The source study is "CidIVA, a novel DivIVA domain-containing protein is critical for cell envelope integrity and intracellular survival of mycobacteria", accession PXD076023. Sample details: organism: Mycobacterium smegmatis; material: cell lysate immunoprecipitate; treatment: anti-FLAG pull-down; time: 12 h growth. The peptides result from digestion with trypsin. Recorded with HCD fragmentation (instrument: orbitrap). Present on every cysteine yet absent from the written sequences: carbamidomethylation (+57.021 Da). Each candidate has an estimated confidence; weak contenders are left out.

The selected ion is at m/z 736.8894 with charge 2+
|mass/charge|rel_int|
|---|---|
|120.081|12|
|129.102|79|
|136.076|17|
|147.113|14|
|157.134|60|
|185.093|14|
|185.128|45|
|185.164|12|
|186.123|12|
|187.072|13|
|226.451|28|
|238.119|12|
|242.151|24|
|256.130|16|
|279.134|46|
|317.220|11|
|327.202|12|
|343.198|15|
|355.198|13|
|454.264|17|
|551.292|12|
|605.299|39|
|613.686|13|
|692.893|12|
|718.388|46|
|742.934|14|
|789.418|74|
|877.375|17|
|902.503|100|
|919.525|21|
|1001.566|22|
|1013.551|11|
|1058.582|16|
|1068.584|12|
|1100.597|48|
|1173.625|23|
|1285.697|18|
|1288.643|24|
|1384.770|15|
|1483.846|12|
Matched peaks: {"157.13": "a2", "185.13": "b2", "187.07": "int AD", "605.30": "y6", "718.39": "y7", "789.42": "y8", "902.50": "y9", "1001.57": "y10", "1058.58": "y11", "1173.63": "y12", "1288.64": "y13"}
Peptide: LADN[Deamidated]GVLAIANASSR
P(correct): 0.99
Elemental formula: C61H105N19O23
Theoretical neutral mass: 1471.7631 Da
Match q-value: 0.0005
Order taken from the database: L1-A2, A10-R15